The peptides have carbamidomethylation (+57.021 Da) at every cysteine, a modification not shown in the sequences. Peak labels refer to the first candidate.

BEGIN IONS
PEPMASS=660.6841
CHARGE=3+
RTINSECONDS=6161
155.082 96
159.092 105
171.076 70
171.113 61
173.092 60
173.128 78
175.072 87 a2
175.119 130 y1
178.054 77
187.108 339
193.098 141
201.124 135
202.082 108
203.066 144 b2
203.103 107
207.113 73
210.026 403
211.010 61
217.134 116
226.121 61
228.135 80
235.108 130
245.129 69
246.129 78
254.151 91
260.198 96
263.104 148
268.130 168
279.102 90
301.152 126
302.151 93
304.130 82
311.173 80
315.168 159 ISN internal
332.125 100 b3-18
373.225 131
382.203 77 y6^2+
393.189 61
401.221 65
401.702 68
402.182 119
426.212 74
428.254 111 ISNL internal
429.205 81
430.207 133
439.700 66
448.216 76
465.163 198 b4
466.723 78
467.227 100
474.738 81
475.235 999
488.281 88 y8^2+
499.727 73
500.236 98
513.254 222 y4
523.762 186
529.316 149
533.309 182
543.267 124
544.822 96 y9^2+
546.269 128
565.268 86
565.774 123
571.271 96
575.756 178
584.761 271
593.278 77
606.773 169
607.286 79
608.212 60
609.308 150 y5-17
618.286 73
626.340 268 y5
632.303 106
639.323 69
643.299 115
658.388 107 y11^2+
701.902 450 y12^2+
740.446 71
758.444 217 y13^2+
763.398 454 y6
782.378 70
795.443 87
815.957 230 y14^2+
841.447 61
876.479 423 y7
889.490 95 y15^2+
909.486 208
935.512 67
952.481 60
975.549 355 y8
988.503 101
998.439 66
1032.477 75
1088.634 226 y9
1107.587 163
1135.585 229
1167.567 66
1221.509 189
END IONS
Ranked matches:
1. N(deam)SFN(deam)ISNLLVLHLSHNR, probability 98%
Elemental formula: C87H138N26O27 | Share of listed intensity explained: 32% | Bond coverage: 12 of 16 | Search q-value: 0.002 | Source protein: Prolargin (PRELP, P51888) | Location: 286-302 | Species: Homo sapiens | Neutral mass: 1979.030 Da | Order taken from the database: N1-S2, N7-L8, S14-N16

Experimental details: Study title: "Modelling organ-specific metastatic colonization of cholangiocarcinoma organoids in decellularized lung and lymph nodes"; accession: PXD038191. Sample from Homo sapiens. Experimental condition: material: decellularized lung tissue. Protease: trypsin. Note that the data were acquired on Orbitrap Fusion Lumos with HCD fragmentation.